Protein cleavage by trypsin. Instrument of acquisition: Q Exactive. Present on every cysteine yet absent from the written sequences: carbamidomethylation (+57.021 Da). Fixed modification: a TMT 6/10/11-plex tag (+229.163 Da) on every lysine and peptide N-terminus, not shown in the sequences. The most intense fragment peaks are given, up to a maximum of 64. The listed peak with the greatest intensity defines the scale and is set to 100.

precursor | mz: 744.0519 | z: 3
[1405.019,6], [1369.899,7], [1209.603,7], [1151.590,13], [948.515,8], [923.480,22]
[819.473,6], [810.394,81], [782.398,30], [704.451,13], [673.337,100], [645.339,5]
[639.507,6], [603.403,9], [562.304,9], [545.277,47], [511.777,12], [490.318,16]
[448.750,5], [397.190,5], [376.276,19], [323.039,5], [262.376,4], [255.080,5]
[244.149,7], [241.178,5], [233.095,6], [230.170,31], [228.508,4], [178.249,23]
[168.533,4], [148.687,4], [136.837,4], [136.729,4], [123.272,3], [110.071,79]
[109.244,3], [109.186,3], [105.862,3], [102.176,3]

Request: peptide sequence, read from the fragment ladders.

The precursor's neutral mass is 2229.134 Da, given m/z 744.0519 and charge 3+.

y series, read from the C-terminus, starting from water plus a proton (19.018):
y1 376.276: +357.258 = K(+229.16)
y2 490.318: +114.042 = N
y3 603.403: +113.085 = L/I
y4 704.451: +101.048 = T
y5 819.473: +115.022 = D
y6 948.515: +129.042 = E
MH+ exceeds the last y ion by 1281.63, corresponding to a gap (residues unknown)

b-ion series, N-terminus onward, starting at 1.007 (a proton):
b ion 545.277: +544.270 = a gap consistent with E + W, after taking off the terminal +229.16
b ion 673.337: +128.060 = Q
b ion 810.394: +137.057 = H
b ion 923.480: +113.086 = L/I
b ion 1151.590: +228.110 = a gap consistent with D + L/I, or E + V, or M + P

Joining the ladders at b 1151.590 and y 948.515: 131.04 = M

Putting the steps together: [gap 544.270]QHL[gap 228.110]MEDTLNK. This is not a full sequence. Each L may be isoleucine.

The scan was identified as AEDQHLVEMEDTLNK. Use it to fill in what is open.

[TMT6plex]-AED weighs 544.270, for the gap of 544.270.
VE weighs 228.111, for the gap of 228.110.
Its calculated mass is 2229.135 Da, and the precursor gives 2229.134.

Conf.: confident
Ion assignments:
y1 376.28
y2 490.32
y3 603.40
y4 704.45
y5 819.47
y6 948.52
b3 545.28
b4 673.34
b5 810.39
b6 923.48
b7^2 511.78
b8 1151.59
y9-H2O^2 645.34
b5-NH3^2 397.19
a5 782.40
imm H 110.07
cleaved tag 230.17